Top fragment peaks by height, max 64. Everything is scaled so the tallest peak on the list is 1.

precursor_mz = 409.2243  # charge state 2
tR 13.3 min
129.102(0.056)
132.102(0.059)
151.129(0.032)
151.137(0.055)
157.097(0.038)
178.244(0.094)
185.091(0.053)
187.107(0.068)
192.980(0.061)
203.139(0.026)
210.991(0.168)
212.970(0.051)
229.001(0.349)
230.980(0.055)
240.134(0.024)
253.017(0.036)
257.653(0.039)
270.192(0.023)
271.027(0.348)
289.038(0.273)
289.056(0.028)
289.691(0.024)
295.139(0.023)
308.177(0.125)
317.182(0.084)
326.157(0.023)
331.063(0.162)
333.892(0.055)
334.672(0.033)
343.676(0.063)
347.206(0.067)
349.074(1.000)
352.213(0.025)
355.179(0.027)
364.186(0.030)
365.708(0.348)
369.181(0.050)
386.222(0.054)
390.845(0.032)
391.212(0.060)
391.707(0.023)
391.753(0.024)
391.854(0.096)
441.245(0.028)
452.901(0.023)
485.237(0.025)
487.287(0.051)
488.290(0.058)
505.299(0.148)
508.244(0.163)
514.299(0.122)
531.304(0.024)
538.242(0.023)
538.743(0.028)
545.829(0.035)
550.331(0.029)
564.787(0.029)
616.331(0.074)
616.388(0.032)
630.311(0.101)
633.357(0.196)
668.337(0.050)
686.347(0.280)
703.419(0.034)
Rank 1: SPQKSSAL
ID confidence: confident, 99%
Modified residues: none | Monoisotopic mass: 816.4341 Da | Bond coverage: 6 of 7 | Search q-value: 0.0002 | Observed mass: 816.434 Da | Residues whose order the peaks leave open: none
Explained peaks:
129.102(0.056) "?"
132.102(0.059) "y1+"
151.129(0.032) "?"
151.137(0.055) "?"
157.097(0.038) "a2+"
178.244(0.094) "?"
185.091(0.053) "b2+"
187.107(0.068) "?"
192.980(0.061) "?"
203.139(0.026) "y2+"
210.991(0.168) "?"
212.970(0.051) "?"
229.001(0.349) "?"
230.980(0.055) "?"
240.134(0.024) "?"
253.017(0.036) "?"
257.653(0.039) "?"
270.192(0.023) "?"
271.027(0.348) "?"
289.038(0.273) "?"
289.056(0.028) "?"
289.691(0.024) "?"
295.139(0.023) "b3-H2O+"
308.177(0.125) "y6-H2O++"
317.182(0.084) "y6++"
326.157(0.023) "?"
331.063(0.162) "?"
333.892(0.055) "?"
334.672(0.033) "b7-H2O++"
343.676(0.063) "b7++"
347.206(0.067) "?"
349.074(1.000) "?"
352.213(0.025) "?"
355.179(0.027) "?"
364.186(0.030) "?"
365.708(0.348) "y7++"
369.181(0.050) "?"
386.222(0.054) "?"
390.845(0.032) "?"
391.212(0.060) "?"
391.707(0.023) "?"
391.753(0.024) "?"
391.854(0.096) "?"
441.245(0.028) "b4+"
452.901(0.023) "?"
485.237(0.025) "?"
487.287(0.051) "y5-H2O+"
488.290(0.058) "?"
505.299(0.148) "y5+"
508.244(0.163) "?"
514.299(0.122) "?"
531.304(0.024) "?"
538.242(0.023) "?"
538.743(0.028) "?"
545.829(0.035) "?"
550.331(0.029) "?"
564.787(0.029) "?"
616.331(0.074) "y6-NH3+"
616.388(0.032) "?"
630.311(0.101) "?"
633.357(0.196) "y6+"
668.337(0.050) "b7-H2O+"
686.347(0.280) "b7+"
703.419(0.034) "?"

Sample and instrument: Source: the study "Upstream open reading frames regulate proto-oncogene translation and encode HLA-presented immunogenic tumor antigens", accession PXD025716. Species: Homo sapiens. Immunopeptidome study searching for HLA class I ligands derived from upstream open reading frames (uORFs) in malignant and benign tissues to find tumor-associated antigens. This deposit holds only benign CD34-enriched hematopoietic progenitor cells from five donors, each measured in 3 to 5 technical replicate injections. Conditions of this sample: material: CD34-enriched hematopoietic progenitor cells from mobilized blood; clinical group: benign (no hematological malignancy); extract: HLA class I peptides (W6/32 immunoaffinity); method: nano-LC-MS/MS, Orbitrap Fusion Lumos, CID, positive. The spectra come from peptides that were not subjected to protease digestion. Peptides were fragmented with CID.